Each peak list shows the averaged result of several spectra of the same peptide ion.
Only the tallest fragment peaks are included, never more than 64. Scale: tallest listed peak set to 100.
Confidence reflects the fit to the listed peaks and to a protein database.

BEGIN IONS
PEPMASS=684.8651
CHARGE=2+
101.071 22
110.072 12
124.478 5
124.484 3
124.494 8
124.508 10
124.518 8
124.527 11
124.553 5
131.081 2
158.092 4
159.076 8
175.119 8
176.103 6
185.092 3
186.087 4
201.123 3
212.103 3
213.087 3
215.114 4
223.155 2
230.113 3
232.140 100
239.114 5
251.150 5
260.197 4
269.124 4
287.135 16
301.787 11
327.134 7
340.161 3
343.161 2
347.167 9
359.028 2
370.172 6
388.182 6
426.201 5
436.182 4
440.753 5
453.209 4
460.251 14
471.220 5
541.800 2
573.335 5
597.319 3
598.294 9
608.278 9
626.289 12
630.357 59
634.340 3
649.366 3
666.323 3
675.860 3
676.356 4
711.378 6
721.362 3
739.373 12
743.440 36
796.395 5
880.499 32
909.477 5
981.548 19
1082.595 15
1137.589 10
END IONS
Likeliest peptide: TGQTTHLGILDGR
Probability correct: 0.99
Chemical formula: C57H97N19O20 | Calculated mass: 1367.7157 Da | Intensity explained: 82% | Protein: HTH-type transcriptional regulator XynR (xynR, P77300) | Position in protein: 96-108 | Order not shown by the fragments: none
Peak assignments:
* 175.12 = y1 +R
* 232.14 = y2 +G
* 347.17 = y3 +D
* 460.25 = y4 +L
* 573.34 = y5 +I
* 630.36 = y6 +G
* 743.44 = y7 +L
* 880.50 = y8 +H
* 440.75 = y8 2+
* 981.55 = y9 +T
* 1082.60 = y10 +T
* 541.80 = y10 2+
* 634.34 = y12 2+ +GQ
* 159.08 = b2 +TG
* 287.14 = b3 +Q
* 388.18 = b4 +T
* 626.29 = b6 +TH
* 739.37 = b7 +L
* 796.40 = b8 +G
* 909.48 = b9 +I
* 1137.59 = b11 +LD
* 158.09 = y1-NH3
* 215.11 = y2-NH3
* 597.32 = y11-NH3 2+
* 269.12 = b3-H2O
* 370.17 = b4-H2O
* 471.22 = b5-H2O
* 608.28 = b6-H2O
* 721.36 = b7-H2O
* 131.08 = a2
* 598.29 = a6
* 711.38 = a7
* 675.86 = precursor-H2O 2+
* 676.36 = precursor-NH3 2+
* 186.09 = int(GQ)
* 212.10 = int(QT-H2O)
* 223.16 = int(HL-CO)
* 230.11 = int(QT)
* 239.11 = int(TH)
* 251.15 = int(HL)
* 340.16 = int(TTH)
* 101.07 = Q immonium
* 110.07 = H immonium

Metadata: Species sampled: Escherichia coli. Frag. method: HCD.